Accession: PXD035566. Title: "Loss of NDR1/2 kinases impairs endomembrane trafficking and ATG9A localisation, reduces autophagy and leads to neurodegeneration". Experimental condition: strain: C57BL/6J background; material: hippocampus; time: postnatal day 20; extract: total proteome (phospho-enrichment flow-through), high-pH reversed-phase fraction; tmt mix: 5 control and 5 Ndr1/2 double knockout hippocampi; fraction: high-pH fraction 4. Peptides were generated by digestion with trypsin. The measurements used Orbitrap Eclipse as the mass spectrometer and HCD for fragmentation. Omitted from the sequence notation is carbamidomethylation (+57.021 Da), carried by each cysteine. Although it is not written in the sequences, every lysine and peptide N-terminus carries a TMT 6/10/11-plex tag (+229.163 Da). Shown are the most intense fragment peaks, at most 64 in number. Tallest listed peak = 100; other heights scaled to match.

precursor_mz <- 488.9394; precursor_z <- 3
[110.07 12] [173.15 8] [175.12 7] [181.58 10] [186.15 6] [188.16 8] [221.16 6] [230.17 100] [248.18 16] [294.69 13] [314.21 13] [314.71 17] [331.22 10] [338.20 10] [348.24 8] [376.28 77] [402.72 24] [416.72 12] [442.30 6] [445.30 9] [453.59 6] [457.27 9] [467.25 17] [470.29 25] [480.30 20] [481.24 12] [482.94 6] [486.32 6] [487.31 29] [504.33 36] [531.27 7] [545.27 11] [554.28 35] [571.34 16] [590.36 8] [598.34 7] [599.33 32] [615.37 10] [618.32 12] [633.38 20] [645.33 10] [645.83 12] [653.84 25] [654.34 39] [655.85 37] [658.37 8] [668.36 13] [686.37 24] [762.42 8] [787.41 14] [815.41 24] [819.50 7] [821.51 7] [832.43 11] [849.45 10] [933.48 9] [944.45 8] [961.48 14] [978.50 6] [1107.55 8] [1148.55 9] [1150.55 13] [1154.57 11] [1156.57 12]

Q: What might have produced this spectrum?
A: TRESEEQK
Match probability: 0.99
Close rivals: nothing close

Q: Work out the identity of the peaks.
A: 230.17 -> cleaved tag | 331.22 -> b1 | 376.28 -> y1 | 416.72 -> b5^2+ | 470.29 -> b2-NH3 | 481.24 -> b6^2+ | 482.94 -> prec-H2O^3+ | 486.32 -> y2-H2O | 487.31 -> y2-NH3 | 504.33 -> y2 | 545.27 -> b7^2+ | 599.33 -> b3-NH3 | 615.37 -> y3-H2O | 633.38 -> y3 | 686.37 -> b4-NH3 | 762.42 -> y4 | 815.41 -> b5-NH3 | 832.43 -> b5 | 849.45 -> y5 | 933.48 -> a6 | 944.45 -> b6-NH3 | 961.48 -> b6 | 978.50 -> y6